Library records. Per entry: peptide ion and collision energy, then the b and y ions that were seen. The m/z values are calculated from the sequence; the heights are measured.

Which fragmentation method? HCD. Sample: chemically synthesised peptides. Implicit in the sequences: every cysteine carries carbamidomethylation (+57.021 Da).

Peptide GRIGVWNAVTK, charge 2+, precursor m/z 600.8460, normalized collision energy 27
147.113 30 y1
214.130 4 b2
248.160 90 y2
347.229 16 y3
392.217 13 b7 2+
418.266 8 y4
427.735 52 b8 2+
477.269 7 b9 2+
483.304 9 b5
527.793 23 b10 2+
669.383 8 b6
718.388 10 y6
783.426 17 b7
854.463 61 b8
953.532 100 b9
987.562 9 y9
1054.579 45 b10

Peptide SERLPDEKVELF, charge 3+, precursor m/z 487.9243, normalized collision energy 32
166.086 100 y1
187.095 1 b3 2+
217.082 4 b2
243.637 1 b4 2+
279.170 6 y2
292.164 2 b5 2+
349.677 2 b6 2+
373.183 22 b3
414.198 2 b7 2+
478.246 10 b8 2+
486.267 35 b4
488.753 2 y8 2+
527.780 16 b9 2+
592.301 40 b10 2+
623.346 5 y10 2+
648.843 14 b11 2+
687.867 2 y11 2+
698.347 40 b6
764.419 3 y6
827.389 39 b7
879.446 2 y7
955.484 13 b8
1054.553 2 b9
1183.595 2 b10

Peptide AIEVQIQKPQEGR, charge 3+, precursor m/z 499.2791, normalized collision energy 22
185.128 17 b2
232.140 1 y2
293.651 1 y5 2+
314.171 8 b3
357.698 4 y6 2+
413.239 3 b4
421.728 6 y7 2+
455.771 1 b8 2+
478.270 12 y8 2+
489.242 1 y4
541.298 2 b5
542.299 21 y9 2+
586.294 5 y5
591.833 29 y10 2+
654.382 2 b6
656.354 100 y11 2+
712.896 2 y12 2+
714.389 1 y6
782.441 1 b7
842.448 1 y7
910.536 1 b8
955.532 1 y8

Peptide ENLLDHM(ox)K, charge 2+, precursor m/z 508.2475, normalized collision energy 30
147.113 97 y1
244.093 92 b2
294.148 61 y2
330.163 12 y5 2+
357.177 34 b3
386.705 34 y6 2+
431.207 75 y3
443.726 17 y7 2+
546.234 100 y4
659.318 88 y5
772.402 54 y6
869.382 8 b7

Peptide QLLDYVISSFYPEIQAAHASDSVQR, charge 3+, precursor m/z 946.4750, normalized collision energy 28
175.119 12 y1
242.150 36 b2
355.234 20 b3
470.261 21 b4
489.278 18 y4
521.257 9 y10 2+
633.324 16 b5
691.337 16 y6
732.393 23 b6
754.876 72 y14 2+
762.374 17 y7
836.408 31 y15 2+
845.477 8 b7
899.433 22 y8
909.942 25 y16 2+
953.458 37 y17 2+
970.470 17 y9
996.974 100 y18 2+
1053.516 99 y19 2+
1103.050 46 y20 2+
1169.566 16 y11
1184.582 24 y21 2+
1242.095 21 y22 2+
1282.650 8 y12
1298.638 16 y23 2+
1508.745 30 y14

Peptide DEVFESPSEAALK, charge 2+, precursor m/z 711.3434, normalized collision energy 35
147.113 4 y1
245.077 100 b2
260.197 4 y2
331.234 7 y3
344.145 25 b3
358.203 1 y7 2+
401.719 1 y8 2+
402.271 9 y4
491.214 2 b4
531.314 3 y5
618.346 3 y6
715.398 25 y7
802.430 31 y8
931.473 19 y9
1078.542 24 y10
1177.610 3 y11

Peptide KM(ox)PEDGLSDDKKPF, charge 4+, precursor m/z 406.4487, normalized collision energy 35
166.086 52 y1
251.620 3 b4 2+
260.168 4 y4 2+
263.139 87 y2
276.138 44 b2
317.682 40 y5 2+
336.178 3 y9 3+
373.190 18 b3
375.195 19 y6 2+
391.234 21 y3
418.711 100 y7 2+
475.253 14 y8 2+
502.233 14 b4
503.764 21 y9 2+
519.329 9 y4
561.277 9 y10 2+
634.356 9 y5
674.281 2 b6
749.383 6 y6
836.415 12 y7

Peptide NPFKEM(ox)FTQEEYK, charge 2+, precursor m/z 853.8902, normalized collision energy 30
147.113 17 y1
212.103 21 b2
310.176 77 y2
359.171 46 b3
439.219 18 y3
568.261 10 y4
674.808 53 y10 2+
696.320 12 y5
748.342 65 y11 2+
780.837 13 b12 2+
796.869 100 y12 2+
797.368 62 y6
944.436 19 y7
1091.471 18 y8
1220.514 66 y9
1348.609 39 y10

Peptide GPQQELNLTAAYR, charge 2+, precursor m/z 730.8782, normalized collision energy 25
155.081 15 b2
175.119 17 y1
283.140 26 b3
338.182 21 y2
409.219 30 y3
411.199 31 b4
480.257 38 y4
540.241 27 b5
581.304 67 y5
589.812 1 y10 2+
653.325 21 b6
653.841 13 y11 2+
694.388 42 y6
702.367 30 y12 2+
767.368 8 b7
808.431 92 y7
880.452 11 b8
921.515 100 y8
981.500 7 b9
1050.558 86 y9
1052.537 6 b10
1123.574 7 b11
1178.616 88 y10
1286.638 5 b12
1306.675 25 y11

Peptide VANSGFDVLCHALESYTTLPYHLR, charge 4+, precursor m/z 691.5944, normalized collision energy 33
171.113 23 b2
175.119 10 y1
285.156 8 b3
288.203 3 y2
334.191 1 y8 3+
343.193 24 y5 2+
372.188 2 b4
399.735 3 y6 2+
425.262 5 y3
500.782 2 y8 2+
582.314 3 y9 2+
588.325 7 y4
636.296 2 b12 2+
685.378 100 y5
690.351 4 y11 2+
798.462 13 y6
899.510 16 y7
987.499 5 y16 2+
1000.557 12 y8
1037.033 3 y17 2+
1094.546 3 y18 2+
1163.621 4 y9
1250.653 4 y10
1379.695 2 y11

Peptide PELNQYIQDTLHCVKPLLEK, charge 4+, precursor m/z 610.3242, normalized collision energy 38
147.113 19 y1
227.103 42 b2
276.155 22 y2
300.192 7 y5 2+
340.187 36 b3
389.239 21 y3
454.230 40 b4
493.789 3 y8 2+
502.324 5 y4
562.318 35 y9 2+
582.288 100 b5
599.376 56 y5
618.860 7 y10 2+
669.384 16 y11 2+
726.898 30 y12 2+
745.352 30 b6
790.927 26 y13 2+
826.540 9 y7
847.469 13 y14 2+
858.436 4 b7
929.001 2 y15 2+
986.570 25 y8
1123.629 16 y9
1236.713 2 y10
1452.788 2 y12

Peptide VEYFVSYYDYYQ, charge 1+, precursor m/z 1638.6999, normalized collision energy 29
147.076 19 y1
229.118 33 b2
310.140 49 y2
392.182 83 b3
473.203 14 y3
539.250 100 b4
588.230 7 y4
638.318 51 b5
725.350 23 b6
751.293 16 y5
888.414 21 b7
914.357 10 y6
1001.389 7 y7
1051.477 14 b8
1166.504 26 b9
1329.567 8 b10